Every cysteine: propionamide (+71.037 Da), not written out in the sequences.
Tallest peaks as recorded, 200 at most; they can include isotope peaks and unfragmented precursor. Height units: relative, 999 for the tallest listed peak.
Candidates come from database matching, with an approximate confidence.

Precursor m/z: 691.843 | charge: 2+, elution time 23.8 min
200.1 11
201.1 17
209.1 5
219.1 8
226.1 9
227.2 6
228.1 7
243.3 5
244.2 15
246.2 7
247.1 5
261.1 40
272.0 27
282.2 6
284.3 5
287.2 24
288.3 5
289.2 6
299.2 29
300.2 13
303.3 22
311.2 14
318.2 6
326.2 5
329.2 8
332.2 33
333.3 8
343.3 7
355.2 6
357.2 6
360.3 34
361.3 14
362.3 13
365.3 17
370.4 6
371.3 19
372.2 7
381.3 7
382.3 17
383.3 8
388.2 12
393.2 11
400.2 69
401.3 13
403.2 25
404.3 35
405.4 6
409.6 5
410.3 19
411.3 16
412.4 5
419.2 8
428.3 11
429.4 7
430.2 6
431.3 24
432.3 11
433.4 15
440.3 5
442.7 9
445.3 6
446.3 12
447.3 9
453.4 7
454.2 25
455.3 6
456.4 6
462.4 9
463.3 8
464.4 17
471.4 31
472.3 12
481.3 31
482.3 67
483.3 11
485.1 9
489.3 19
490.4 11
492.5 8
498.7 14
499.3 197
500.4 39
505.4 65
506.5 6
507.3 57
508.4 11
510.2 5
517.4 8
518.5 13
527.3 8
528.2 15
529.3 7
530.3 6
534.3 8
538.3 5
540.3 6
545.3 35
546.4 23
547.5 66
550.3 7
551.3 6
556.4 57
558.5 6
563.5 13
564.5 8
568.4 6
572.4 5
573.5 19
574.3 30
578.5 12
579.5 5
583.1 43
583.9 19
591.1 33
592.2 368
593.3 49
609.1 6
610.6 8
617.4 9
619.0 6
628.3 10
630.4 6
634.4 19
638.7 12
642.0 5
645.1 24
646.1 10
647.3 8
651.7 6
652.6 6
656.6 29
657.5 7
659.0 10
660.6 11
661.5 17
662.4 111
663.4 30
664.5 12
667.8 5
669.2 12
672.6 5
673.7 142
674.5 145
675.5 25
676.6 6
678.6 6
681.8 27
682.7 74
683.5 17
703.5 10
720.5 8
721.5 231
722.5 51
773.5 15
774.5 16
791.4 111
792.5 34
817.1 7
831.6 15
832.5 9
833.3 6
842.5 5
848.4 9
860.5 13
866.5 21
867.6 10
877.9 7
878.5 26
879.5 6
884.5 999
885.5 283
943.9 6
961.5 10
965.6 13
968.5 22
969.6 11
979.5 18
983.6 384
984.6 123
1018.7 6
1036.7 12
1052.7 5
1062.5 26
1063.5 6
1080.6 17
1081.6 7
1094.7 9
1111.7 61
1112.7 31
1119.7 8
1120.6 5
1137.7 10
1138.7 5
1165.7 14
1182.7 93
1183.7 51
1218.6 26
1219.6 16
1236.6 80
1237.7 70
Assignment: AEAQVYESTTGVK (0.99)
Modified residues: none | Formula: C59H95N15O23 | Share of listed intensity explained: 63% | Cleavages seen: 10 of 12 | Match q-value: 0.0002 | Stretches of unproven order: A1-E2, G11-V12
Peak labels:
- 303.3: y3
- 404.3: y4
- 505.4: y5
- 721.5: y7
- 884.5: y8
- 983.6: y9
- 1111.7: y10
- 556.4: y10^2+
- 1182.7: y11
- 592.2: y11^2+
- 272.0: b3
- 400.2: b4
- 499.3: b5
- 662.4: b6
- 791.4: b7
- 878.5: b8
- 1236.6: b12
- 574.3: y6-H2O
- 866.5: y8-H2O
- 481.3: b5-H2O
- 482.3: b5-NH3
- 1062.5: b10-H2O
- 1218.6: b12-H2O
- 471.4: a5
- 401.3: b4 M+1
- 405.4: y4 M+1
- 483.3: b5-NH3 M+1
- 500.4: b5 M+1
- 506.5: y5 M+1
- 663.4: b6 M+1
- 722.5: y7 M+1
- 792.5: b7 M+1
- 867.6: y8-H2O M+1
- 879.5: b8 M+1
- 885.5: y8 M+1
- 984.6: y9 M+1
- 1112.7: y10 M+1
- 1183.7: y11 M+1
- 1237.7: b12 M+1

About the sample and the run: Recorded for this sample: run type: fraction series; organism: Methanosaeta and Candidatus Velamenicoccus archaeovorus (enrichment culture); material: cells; medium: methanogenic medium with limonene as carbon source; extract: 10 000 S pellet (10kS cells); fraction: gel slice 04. Proteolysis was carried out with trypsin. The measurements used LTQ Orbitrap Velos as the mass spectrometer and CID for fragmentation. Fragment masses are of low resolution, good to about 0.5 m/z.